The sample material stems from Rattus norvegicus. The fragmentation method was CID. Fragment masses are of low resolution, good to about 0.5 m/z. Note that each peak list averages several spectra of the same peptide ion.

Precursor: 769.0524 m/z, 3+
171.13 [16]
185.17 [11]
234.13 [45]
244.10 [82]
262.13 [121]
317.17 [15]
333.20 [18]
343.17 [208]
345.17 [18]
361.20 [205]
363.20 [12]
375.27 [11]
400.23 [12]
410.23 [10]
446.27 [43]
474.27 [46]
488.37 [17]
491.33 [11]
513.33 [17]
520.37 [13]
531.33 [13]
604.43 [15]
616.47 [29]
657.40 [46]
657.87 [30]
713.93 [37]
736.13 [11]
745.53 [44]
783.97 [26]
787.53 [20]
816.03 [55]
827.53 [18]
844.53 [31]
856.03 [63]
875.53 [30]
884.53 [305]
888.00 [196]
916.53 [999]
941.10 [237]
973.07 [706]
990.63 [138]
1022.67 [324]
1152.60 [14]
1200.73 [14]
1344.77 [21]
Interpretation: C[Carbamidomethyl]TVIGGSGFLGQHM[Oxidation]VEQLLSR
Est. probability: 0.99
Could also be: nothing close
Modifications: carbamidomethylation on C1 and oxidation on M14
Elemental formula: C98H161N29O31S2
Theoretical neutral mass: 2304.1355 Da
Explained intensity: 74%
Backbone bonds with an ion: 11 of 20
Protein: Sterol-4-alpha-carboxylate 3-dehydrogenase, decarboxylating (Nsdhl, Q5PPL3)
Residues: 29-49
Residues whose order the peaks leave open: C1-V3, G6-S7, L10-M14, L19-R21
Fragment annotation:
234.13 → a2
244.10 → b2-18 or y2-18
262.13 → b2 or y2
343.17 → b3-18
361.20 → b3
375.27 → y3
446.27 → a4
474.27 → b4
488.37 → y4
531.33 → b5
616.47 → y5
713.93 → y12^2
745.53 → y6
787.53 → y13^2
816.03 → y14^2
844.53 → y7
888.00 → y16^2
916.53 → y17^2
973.07 → y18^2
1022.67 → b19^2 or y19^2